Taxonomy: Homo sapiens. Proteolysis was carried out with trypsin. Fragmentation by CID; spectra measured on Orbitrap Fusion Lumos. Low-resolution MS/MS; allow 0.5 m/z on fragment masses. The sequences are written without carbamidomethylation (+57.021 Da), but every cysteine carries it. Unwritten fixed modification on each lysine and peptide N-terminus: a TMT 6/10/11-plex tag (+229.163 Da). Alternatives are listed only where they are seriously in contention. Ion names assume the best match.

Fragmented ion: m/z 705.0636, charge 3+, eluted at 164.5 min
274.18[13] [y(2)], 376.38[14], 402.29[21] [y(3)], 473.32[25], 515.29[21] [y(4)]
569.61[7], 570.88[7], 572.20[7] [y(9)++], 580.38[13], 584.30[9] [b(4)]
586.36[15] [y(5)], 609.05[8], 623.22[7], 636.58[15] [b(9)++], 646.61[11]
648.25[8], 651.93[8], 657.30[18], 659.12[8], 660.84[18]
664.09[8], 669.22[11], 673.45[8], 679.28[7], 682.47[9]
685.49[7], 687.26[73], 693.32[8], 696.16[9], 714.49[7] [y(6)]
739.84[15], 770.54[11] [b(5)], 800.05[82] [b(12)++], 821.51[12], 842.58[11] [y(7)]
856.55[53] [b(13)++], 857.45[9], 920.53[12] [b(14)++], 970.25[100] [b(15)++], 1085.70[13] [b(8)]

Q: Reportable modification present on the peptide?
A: No, there is none to report.

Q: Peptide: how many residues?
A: 16 amino acid residues.

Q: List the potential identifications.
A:
- ALAVWSLDWQQALQVR	99%